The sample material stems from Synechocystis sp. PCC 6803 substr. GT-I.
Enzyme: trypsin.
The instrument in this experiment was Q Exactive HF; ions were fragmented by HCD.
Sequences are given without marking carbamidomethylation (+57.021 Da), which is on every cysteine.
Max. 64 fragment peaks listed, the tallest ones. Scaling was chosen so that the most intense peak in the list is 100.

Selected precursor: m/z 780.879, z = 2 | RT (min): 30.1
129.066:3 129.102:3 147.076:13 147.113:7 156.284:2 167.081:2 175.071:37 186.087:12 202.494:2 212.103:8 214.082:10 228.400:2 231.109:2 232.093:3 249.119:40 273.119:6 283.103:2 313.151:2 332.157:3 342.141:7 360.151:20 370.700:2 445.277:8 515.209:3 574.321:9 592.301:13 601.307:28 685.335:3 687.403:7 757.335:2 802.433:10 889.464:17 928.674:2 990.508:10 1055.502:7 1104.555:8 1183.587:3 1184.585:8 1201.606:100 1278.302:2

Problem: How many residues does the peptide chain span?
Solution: Residue count: 15.

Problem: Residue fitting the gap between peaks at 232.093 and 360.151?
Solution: A gap of 128.058 fits glutamine (Q), residue mass 128.059.

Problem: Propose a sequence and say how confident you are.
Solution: SSGQPNTSDIEANIK - 99%

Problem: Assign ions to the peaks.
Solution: y11 (1201.606); b2 (175.071); y11^2 (601.307); b4 (360.151); y8 (889.464); a2 (147.076); y11-H2O^2 (592.301); internal GQ (186.087); y7 (802.433); y9 (990.508); b3-H2O (214.082); y5 (574.321); y11-NH3 (1184.585); internal PN (212.103); y10 (1104.555); y4 (445.277); y1 (147.113); b4-H2O (342.141); y6 (687.403); internal SGQ (273.119); b3 (232.093); y1-H2O (129.102); y13-NH3^2 (685.335); y11-H2O (1183.587); a4 (332.157); internal PNTSD (515.209); internal PNT (313.151)

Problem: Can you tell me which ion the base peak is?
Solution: The ion y11 accounts for m/z 1201.606: the last 11 residues (PNTSDIEANIK), charge 1+.

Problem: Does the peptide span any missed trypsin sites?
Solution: None present.

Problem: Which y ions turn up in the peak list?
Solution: y1, y4, y5, y6, y7, y8, y9, y10 and y11.

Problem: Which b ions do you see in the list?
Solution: b2, b3 and b4.